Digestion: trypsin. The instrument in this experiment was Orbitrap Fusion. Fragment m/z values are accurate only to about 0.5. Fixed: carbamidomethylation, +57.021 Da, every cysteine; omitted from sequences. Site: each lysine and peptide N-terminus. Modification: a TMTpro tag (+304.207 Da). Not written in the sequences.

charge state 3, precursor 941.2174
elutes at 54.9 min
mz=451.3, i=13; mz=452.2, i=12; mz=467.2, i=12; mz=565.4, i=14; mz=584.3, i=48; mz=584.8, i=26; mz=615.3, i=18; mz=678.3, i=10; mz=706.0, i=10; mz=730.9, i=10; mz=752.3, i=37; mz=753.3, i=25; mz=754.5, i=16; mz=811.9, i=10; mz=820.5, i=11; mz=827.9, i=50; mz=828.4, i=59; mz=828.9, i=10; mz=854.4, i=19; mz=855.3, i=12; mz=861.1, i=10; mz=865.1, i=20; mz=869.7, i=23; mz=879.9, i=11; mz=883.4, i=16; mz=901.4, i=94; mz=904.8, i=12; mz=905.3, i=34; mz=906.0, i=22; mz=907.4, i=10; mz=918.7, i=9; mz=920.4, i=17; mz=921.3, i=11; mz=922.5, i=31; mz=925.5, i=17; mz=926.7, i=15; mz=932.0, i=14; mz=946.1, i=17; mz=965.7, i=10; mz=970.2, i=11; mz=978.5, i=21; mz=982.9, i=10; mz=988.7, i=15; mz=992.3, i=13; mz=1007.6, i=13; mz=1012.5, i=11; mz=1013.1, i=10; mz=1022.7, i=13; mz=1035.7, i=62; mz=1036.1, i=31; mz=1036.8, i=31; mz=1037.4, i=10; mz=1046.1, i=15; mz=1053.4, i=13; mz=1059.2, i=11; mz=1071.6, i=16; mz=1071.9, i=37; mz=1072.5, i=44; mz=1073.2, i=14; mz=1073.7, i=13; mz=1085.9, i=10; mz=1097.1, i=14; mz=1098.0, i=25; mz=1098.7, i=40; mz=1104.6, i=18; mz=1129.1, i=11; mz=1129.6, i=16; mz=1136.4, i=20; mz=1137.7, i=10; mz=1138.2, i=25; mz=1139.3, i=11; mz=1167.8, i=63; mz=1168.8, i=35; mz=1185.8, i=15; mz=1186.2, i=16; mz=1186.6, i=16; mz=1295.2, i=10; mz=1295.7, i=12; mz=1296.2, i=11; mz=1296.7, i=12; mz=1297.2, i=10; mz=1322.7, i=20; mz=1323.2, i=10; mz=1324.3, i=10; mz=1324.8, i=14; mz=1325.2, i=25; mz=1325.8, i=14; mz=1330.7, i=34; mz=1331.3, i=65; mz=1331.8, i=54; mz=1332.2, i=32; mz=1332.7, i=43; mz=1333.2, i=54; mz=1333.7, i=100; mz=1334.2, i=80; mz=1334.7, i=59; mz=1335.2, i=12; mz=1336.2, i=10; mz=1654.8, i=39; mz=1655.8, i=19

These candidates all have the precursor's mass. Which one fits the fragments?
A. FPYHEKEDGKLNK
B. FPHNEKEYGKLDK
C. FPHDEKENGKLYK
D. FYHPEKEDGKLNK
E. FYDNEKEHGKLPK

Best fit: D
b and y ions matched to peaks: 15 for A, 11 for B, 8 for C, 19 for D and 10 for E.

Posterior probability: 0.99
Peak annotations: y5 1167.8, y10++ 1035.7, b8++ 828.4, y5++ 584.3, b10++ 1072.5, b8 1654.8, b3 752.3, y5 M+1 1168.8, y8++ 922.5, b5 978.5, b8 M+1 1655.8, y11++ 1104.6, b2 615.3, y12++ 1185.8, y2 565.4, y1 451.3, b11++ 1129.1, y3 678.3, b6++ 706.0